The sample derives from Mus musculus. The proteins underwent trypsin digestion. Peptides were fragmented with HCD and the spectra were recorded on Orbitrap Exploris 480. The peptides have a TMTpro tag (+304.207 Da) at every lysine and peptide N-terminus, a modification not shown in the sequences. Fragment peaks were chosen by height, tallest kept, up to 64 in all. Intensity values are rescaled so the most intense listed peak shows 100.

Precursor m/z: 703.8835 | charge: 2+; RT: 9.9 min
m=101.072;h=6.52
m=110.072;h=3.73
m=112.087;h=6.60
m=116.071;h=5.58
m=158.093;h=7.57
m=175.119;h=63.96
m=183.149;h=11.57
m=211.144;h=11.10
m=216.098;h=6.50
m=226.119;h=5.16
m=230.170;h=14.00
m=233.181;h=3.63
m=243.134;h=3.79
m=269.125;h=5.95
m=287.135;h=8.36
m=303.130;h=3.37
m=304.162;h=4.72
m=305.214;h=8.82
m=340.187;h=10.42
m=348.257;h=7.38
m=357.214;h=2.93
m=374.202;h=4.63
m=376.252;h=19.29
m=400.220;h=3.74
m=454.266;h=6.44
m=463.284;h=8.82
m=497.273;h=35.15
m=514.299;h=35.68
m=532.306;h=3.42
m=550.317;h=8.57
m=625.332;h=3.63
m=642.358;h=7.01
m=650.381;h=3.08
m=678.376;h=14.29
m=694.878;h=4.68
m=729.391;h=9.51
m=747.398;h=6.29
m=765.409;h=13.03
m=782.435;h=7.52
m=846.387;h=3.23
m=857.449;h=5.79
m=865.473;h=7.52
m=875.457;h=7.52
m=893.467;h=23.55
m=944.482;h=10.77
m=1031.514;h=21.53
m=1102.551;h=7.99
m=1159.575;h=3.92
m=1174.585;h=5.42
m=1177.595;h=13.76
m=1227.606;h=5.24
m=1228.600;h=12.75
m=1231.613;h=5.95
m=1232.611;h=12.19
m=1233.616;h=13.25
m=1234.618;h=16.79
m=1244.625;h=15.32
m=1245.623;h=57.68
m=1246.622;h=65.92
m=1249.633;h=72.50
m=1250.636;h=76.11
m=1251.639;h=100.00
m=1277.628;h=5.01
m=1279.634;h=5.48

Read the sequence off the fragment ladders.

The 2+ precursor ion, m/z 703.8835, has neutral mass 1405.752 Da.

y series from the C-terminal end, starting value H2O + H+ (19.018):
y1 175.119: +156.101 = R
y2 304.162: +129.043 = E
y4 514.299: +210.137 = a gap (could be L/I + P, in either order)
y5 642.358: +128.059 = Q
y6 729.391: +87.033 = S
y7 857.449: +128.058 = Q
y8 944.482: +87.033 = S
y9 1031.514: +87.032 = S
Mass difference, last y ion to MH+: 375.25 = A with the terminal +304.21

b ladder, starting at 1.007 for a proton, read from the N-terminus:
b1 376.252: +375.245 = A with the terminal +304.21
b2 463.284: +87.032 = S
b3 550.317: +87.033 = S
b4 678.376: +128.059 = Q
b5 765.409: +87.033 = S
b6 893.467: +128.058 = Q

These singly charged ions give only part of the sequence: ASSQSQ{210.137}ER.

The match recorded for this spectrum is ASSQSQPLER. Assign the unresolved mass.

210.137: PL, 210.137 by calculation
Whole peptide: calculated 1405.749 Da, measured 1405.752.

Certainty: 99%
Peak annotations:
* 101.072 = immonium Q
* 112.087 = immonium R-NH3
* 158.093 = y1-NH3
* 175.119 = y1
* 287.135 = y2-NH3
* 303.130 = internal SSQ
* 304.162 = y2
* 305.214 = tag ion
* 340.187 = internal PLE
* 348.257 = a1
* 376.252 = b1
* 400.220 = y3-NH3
* 463.284 = b2
* 497.273 = y4-NH3
* 514.299 = y4
* 532.306 = b3-H2O
* 550.317 = b3
* 625.332 = y5-NH3
* 642.358 = y5
* 650.381 = a4
* 678.376 = b4
* 694.878 = prec-H2O^2
* 729.391 = y6
* 747.398 = b5-H2O
* 765.409 = b5
* 857.449 = y7
* 865.473 = a6
* 875.457 = b6-H2O
* 893.467 = b6
* 944.482 = y8
* 1031.514 = y9